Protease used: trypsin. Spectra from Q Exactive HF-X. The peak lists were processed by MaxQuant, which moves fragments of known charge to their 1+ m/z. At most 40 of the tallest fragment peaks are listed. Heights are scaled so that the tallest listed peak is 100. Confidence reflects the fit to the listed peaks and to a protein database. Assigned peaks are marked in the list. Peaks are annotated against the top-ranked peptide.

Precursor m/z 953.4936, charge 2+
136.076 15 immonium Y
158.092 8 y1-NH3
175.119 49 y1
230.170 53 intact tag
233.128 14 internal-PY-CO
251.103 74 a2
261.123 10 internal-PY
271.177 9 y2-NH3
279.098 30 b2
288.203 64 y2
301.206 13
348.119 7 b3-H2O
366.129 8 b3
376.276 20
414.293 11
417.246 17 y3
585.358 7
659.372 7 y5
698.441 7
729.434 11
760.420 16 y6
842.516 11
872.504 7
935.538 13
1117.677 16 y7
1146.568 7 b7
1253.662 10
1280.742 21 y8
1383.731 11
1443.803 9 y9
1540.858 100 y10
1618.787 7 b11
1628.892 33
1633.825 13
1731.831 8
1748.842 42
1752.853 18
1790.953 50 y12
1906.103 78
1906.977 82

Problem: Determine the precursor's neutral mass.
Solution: Neutral mass: 1904.973 Da; formula: (m/z − 1.00728) × 2.

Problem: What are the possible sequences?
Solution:
  DYSPYYK(+229.16)TIEELR - high

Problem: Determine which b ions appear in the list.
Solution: b2, b3, b7 and b11.

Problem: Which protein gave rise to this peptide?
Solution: Keratin, type I cytoskeletal 13 (KRT13, P13646), residues 151 to 163.